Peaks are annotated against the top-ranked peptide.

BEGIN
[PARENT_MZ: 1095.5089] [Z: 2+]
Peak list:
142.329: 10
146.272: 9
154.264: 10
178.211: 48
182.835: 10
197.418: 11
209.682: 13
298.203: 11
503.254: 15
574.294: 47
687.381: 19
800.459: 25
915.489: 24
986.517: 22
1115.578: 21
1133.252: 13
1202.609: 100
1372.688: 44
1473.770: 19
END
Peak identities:
* 503.254 = y4
* 574.294 = y5
* 687.381 = y6
* 800.459 = y7
* 915.489 = y8
* 986.517 = y9
* 1115.578 = y10
* 1202.609 = y11
* 1372.688 = y13
* 1473.770 = y14
Possible peptides: {"AVDDNDSTGISEADLLAAQER": "confident"}
Modified residues: none | Precursor mass error: -2.4 ppm | Share of listed intensity explained: 71% | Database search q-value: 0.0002 | Protein: Bumetanide-sensitive sodium-(Potassium)-chloride cotransporter (LOC113503510, A0A7E5WKW8) | Residues: 1067-1087 | Stretches of unproven order: A1-S7, G9-I10, A18-R21

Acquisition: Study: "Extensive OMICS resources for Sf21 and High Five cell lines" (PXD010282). The study covers Spodoptera frugiperda and Trichoplusia ni. enzyme=trypsin. Where isotope peaks gave a fragment's charge, it was converted to its singly charged m/z.